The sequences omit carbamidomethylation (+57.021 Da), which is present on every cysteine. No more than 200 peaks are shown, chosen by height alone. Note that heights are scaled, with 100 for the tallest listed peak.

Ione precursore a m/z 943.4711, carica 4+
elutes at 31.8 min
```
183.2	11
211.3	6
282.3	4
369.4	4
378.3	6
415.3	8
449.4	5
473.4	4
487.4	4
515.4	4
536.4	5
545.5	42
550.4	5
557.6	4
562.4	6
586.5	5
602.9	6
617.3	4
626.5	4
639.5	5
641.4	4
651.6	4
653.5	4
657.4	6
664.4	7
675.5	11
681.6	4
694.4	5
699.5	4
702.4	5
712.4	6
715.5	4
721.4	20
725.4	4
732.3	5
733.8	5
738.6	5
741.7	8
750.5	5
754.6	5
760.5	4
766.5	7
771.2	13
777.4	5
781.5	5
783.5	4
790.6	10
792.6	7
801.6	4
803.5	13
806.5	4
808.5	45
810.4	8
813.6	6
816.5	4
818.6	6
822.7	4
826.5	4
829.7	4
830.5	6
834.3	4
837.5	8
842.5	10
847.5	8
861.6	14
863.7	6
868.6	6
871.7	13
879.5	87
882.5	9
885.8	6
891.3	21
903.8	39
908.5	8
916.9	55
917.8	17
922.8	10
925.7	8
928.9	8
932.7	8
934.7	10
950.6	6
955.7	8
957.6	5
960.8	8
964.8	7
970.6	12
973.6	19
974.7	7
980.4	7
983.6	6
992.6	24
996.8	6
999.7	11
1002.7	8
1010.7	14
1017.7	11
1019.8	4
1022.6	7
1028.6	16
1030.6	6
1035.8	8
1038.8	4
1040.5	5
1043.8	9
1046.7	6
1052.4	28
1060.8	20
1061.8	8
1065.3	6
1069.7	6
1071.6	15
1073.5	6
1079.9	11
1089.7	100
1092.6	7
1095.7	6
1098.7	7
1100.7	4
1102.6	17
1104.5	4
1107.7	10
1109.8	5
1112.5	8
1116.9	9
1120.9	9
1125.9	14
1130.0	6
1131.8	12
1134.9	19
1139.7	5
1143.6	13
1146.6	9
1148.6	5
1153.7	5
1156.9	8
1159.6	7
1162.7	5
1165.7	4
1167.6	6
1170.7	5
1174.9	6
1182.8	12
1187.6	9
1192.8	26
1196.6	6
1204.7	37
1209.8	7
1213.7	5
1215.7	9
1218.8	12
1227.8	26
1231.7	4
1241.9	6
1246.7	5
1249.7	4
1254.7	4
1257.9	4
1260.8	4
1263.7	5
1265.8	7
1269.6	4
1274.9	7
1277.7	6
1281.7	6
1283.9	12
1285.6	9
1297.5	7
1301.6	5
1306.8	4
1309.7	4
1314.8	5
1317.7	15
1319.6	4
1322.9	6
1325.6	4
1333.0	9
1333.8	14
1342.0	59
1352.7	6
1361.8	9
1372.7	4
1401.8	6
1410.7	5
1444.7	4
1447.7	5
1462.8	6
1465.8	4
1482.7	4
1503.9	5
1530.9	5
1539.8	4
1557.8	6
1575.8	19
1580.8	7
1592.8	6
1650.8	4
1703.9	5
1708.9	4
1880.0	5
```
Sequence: AKTSTSVQGLEGSDTLKGTSATFN(+0.98)ALDPIASGNTASGSK
Reliability: 75%
Other candidates: AKTSTSVQGLEGSDTLKGTSATFNALDPIASGNTASGSK as its M+1 isotope 10%
The 1 Da shift has two readings: isotope or deamidation.
Interpreted peaks under the best match:
* 378.3 = y4
* 449.4 = y5
* 550.4 = y6
* 664.4 = y7
* 721.4 = y8
* 808.5 = y9
* 879.5 = y10
* 992.6 = y11
* 1089.7 = y12
* 545.5 = y12++
* 1204.7 = y13
* 1317.7 = y14
* 1503.9 = y16
* 1650.8 = y17
* 1306.8 = y27++
* 871.7 = y27+++
* 675.5 = b7
* 803.5 = b8
* 973.6 = b10
* 1102.6 = b11
* 1246.7 = b13
* 1361.8 = b14
* 1462.8 = b15
* 1575.8 = b16
* 1703.9 = b17
* 1010.7 = b21++
* 1134.9 = b23++
* 1227.8 = b25++
* 1342.0 = b27++
* 1017.7 = b31+++
* 861.6 = y10-H2O
* 1071.6 = y12-H2O
* 1187.6 = y13-NH3
* 183.2 = b2-NH3
* 657.4 = b7-H2O
* 1444.7 = b15-H2O
* 1557.8 = b16-H2O
* 922.8 = b19-H2O++
* 1052.4 = b22-H2O++
* 1125.9 = b23-H2O++
* 842.5 = b9-H2O or y26+++
* 1218.8 = a13 or b25-H2O++
* 974.7 = b10 M+1

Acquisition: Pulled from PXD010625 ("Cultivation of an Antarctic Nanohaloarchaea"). Experimental condition: run type: fraction series; organism: Candidatus Nanohaloarchaeum antarcticus with Halorubrum lacusprofundi (enrichment co-culture); material: cells (whole cell protein extract); extract: SDS-PAGE gel slice, in-gel trypsin digest; fraction: gel slice 52-95 kDa. Proteins were proteolysed with trypsin. These spectra were measured on Orbitrap Fusion Lumos. Fragment m/z values are accurate only to about 0.5.